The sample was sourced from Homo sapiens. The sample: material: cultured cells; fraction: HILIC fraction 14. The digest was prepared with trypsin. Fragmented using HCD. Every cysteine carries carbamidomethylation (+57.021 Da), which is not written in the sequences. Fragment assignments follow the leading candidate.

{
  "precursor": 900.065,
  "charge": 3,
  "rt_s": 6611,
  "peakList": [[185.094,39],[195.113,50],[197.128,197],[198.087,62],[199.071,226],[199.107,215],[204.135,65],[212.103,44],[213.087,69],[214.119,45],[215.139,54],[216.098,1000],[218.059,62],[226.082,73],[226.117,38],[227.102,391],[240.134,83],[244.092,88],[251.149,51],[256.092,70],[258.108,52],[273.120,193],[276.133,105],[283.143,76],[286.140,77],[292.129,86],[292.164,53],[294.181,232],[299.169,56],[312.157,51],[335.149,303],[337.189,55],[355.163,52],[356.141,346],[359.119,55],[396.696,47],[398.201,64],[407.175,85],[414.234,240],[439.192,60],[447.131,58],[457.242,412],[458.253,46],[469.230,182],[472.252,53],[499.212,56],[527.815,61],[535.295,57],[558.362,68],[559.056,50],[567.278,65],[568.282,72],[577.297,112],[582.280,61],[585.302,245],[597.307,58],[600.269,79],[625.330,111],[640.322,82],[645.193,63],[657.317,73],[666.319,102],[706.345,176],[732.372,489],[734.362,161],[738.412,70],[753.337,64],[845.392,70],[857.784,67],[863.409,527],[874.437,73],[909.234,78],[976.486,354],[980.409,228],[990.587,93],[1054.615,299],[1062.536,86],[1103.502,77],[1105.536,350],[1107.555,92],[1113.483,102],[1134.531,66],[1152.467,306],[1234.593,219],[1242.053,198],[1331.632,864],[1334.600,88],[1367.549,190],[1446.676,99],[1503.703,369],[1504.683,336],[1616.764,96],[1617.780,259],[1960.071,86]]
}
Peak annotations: 198.087 b2-H2O, 199.071 b2-NH3, 199.107 internal PE-CO, 213.087 internal DP, 216.098 b2, 218.059 internal GC, 227.102 internal PE, 256.092 b3-NH3, 273.120 b3, 276.133 internal FQ, 286.140 internal LGD, 292.129 internal QY, 292.164 internal YK, 294.181 y2, 359.119 internal NDE, 407.175 internal MFQ, 414.234 internal KLGD, 447.131 internal GCND, 457.242 y3, 469.230 internal PEEL, 568.282 y4-NH3, 585.302 y4, 600.269 internal PEELM, 645.193 b6-NH3, 657.317 y10-H2O(2+), 666.319 y10(2+), 732.372 y5, 863.409 y6, 976.486 y7, 1105.536 y8, 1234.593 y9, 1242.053 y20(2+), 1331.632 y10, 1367.549 b12, 1446.676 y11, 1616.764 y13
Assignment: SQGCNDEYKLGDPEELMFQYFK (firm, 99%)
Elemental formula: C119H172N28O40S2
Backbone bonds with an ion: 13 of 21
Protein: N-alpha-acetyltransferase 25, NatB auxiliary subunit (NAA25, Q14CX7)
Residues: 336-357
Organism: Homo sapiens
Observed mass: 2697.173 Da